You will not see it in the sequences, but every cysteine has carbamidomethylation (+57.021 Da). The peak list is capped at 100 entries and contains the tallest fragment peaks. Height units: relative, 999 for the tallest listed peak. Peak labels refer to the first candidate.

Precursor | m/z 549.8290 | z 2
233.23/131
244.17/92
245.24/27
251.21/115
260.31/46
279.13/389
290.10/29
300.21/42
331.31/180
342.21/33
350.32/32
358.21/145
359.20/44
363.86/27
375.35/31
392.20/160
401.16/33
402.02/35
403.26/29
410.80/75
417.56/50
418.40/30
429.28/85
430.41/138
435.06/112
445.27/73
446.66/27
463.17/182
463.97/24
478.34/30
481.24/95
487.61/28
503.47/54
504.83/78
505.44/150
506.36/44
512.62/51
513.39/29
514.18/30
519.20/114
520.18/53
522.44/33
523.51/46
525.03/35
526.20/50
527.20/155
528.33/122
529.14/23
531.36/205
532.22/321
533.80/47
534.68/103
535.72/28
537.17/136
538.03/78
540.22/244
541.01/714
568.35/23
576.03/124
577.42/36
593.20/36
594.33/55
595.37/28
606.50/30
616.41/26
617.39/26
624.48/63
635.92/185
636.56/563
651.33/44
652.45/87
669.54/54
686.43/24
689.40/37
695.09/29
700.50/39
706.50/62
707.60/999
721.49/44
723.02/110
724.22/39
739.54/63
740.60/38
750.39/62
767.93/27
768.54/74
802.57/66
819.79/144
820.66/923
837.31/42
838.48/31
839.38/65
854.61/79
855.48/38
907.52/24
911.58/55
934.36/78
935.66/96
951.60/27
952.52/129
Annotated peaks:
y7: 707.60
y8: 820.66
p-H2O++: 541.01
y6: 636.56
b2: 279.13
b5-H2O: 532.22
b4: 463.17
b3: 392.20
a2: 251.21
y9: 935.66
b4-H2O: 445.27
y8-H2O: 802.57
b4 13C: 463.97
Proposed sequence: YDIASLVAIK(+6.02)
Match confidence: outside chance
Precursor neutral mass: 1097.643 Da

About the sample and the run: Biological source: Saccharomyces cerevisiae. The study seeks yeast proteins whose older copies are preferentially retained by mother cells at division, which may contribute to replicative aging. Virgin G1 cells were grown through one synchronized cycle while newly synthesized proteins were labelled with stable-isotope amino acids; mother and daughter cells were then separated and their proteomes analysed in three datasets, each fractionated. Recorded for this sample: run type: fraction series; material: mother cells; time: one synchronized cell cycle from virgin G1 cells; fraction: 8. The protein sample was treated with trypsin for digestion. Which instrument? LTQ Orbitrap. Fragment tolerance: 0.5 m/z.